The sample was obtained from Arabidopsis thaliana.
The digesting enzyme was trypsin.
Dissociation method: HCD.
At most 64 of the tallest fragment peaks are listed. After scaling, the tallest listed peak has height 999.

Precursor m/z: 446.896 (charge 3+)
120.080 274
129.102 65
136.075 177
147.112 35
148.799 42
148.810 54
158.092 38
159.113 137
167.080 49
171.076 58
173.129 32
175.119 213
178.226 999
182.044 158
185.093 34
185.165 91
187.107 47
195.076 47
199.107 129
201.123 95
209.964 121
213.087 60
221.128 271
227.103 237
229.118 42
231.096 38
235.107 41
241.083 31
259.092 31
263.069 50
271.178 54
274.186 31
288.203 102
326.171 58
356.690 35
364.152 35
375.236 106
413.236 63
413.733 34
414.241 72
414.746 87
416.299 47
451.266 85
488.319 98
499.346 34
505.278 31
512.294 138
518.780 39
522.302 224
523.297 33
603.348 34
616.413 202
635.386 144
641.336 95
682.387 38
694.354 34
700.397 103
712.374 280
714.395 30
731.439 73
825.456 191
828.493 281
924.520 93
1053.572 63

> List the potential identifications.
TFDM[+15.9949]PDSLIRK
Assignment confidence: almost certain

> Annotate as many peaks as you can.
immonium F	120.080
y1-H2O	129.102
y1	147.112
a2	221.128
b3	364.152
y7++	414.746
y3	416.299
y5	616.413
y6	731.439
y7	828.493
Looks chimeric with: VSPEVIAEHTVR, 3+, precursor 446.25. Ions: y1 175.119, b2 187.107, y2 274.186, y3 375.236, y4 512.294, y5 641.336, y6 712.374, y7 825.456, y8 924.520, y9 1053.572